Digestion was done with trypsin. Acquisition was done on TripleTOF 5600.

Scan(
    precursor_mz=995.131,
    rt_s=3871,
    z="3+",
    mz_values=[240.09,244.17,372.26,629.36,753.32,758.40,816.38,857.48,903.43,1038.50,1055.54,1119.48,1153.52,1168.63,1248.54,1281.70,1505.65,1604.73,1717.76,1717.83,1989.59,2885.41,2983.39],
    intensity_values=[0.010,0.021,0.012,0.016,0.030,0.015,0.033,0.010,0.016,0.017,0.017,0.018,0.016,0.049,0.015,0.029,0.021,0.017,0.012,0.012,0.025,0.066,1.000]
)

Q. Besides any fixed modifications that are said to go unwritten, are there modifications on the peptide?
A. Yes, the following: phosphorylation on S18.

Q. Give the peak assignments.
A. 244.17: y2; 372.26: y3; 629.36: y5; 753.32: b14²⁺; 758.40: y6; 816.38: b8; 857.48: y7; 903.43: b9; 1055.54: y9-H3PO4; 1119.48: b11; 1153.52: y9; 1168.63: y10-H3PO4; 1248.54: b12; 1281.70: y11-H3PO4; 1505.65: b14; 1604.73: b15; 1717.76: b16; 1717.83: y14-H2O; 2983.39: p

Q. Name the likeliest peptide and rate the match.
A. REEASGSVSSEEQEVILS(ph)EVEEQKPK
Assignment confidence: high

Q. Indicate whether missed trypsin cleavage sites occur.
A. Missed cleavage count: 1; located after R1.

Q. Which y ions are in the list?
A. y2, y3, y5, y6, y7 and y9.